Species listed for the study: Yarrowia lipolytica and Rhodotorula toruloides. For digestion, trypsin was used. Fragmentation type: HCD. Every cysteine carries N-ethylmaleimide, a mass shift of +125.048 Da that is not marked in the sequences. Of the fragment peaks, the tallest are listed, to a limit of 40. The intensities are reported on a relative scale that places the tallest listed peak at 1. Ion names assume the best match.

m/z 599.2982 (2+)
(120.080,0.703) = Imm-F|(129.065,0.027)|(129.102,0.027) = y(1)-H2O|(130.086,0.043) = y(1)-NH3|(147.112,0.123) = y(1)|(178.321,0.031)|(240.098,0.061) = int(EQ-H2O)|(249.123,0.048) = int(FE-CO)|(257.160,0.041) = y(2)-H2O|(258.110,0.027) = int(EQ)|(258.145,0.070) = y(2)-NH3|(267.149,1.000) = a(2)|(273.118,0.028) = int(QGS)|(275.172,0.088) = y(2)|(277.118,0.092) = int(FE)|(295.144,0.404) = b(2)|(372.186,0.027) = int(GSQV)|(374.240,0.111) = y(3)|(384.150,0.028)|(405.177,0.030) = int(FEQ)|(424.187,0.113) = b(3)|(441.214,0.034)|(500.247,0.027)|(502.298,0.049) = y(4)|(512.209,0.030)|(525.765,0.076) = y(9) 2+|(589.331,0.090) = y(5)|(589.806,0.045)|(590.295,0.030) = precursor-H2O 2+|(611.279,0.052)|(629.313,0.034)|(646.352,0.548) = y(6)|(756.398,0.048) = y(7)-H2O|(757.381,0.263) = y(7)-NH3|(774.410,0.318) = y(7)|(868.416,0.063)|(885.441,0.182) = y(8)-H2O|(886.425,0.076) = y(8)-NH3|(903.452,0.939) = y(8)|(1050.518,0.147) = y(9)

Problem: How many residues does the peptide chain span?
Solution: 10 residues in total.

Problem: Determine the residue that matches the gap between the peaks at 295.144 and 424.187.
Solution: Spacing 129.043 -> glutamate (E), residue mass 129.043.

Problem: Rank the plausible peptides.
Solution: FFEQGSQVQK
Certainty: confident

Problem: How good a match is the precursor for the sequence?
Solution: Theoretical m/z = 599.2986, thus error = -0.6 ppm.

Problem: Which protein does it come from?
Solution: Pumilio homology domain family member 3 (Rt10032_c04g1850, A0A511KBS8, Rhodotorula toruloides), residues 649 to 658 (shared; other genes: 2).

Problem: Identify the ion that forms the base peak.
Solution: It is a(2) at m/z 267.149: the first 2 residues (FF), charge 1+, minus CO.

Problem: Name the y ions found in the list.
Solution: y1, y2, y3, y4, y5, y6, y7, y8 and y9.